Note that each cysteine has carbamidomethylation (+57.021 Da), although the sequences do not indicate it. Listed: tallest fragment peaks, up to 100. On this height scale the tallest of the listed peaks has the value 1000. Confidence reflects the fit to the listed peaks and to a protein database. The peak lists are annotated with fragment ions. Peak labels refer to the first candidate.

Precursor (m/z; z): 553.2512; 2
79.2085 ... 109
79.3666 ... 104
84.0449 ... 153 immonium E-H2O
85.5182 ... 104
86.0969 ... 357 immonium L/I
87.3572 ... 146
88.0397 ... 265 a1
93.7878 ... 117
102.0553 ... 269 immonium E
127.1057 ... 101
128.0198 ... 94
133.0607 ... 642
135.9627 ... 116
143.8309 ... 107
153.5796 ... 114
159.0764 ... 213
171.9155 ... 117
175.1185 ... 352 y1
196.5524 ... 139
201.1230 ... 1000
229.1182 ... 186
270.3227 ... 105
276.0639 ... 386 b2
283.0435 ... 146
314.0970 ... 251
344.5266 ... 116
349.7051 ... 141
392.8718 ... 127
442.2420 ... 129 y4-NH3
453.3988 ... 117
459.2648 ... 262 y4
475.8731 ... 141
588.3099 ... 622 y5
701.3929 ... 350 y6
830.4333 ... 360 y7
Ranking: {"DCELENAVR": "confident"}
Modified residues: only the fixed ones
Chemical formula: C43H72N14O18S
Share of listed intensity explained: 43%
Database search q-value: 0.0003
Species: Sparus aurata
Measured neutral mass: 1104.488 Da

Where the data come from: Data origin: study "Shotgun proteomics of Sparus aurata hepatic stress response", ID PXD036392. The sample was prepared from Sparus aurata. Conditions of this sample: material: liver; trial: overcrowding; time: 54 days. Protease: trypsin. The data come from Q Exactive.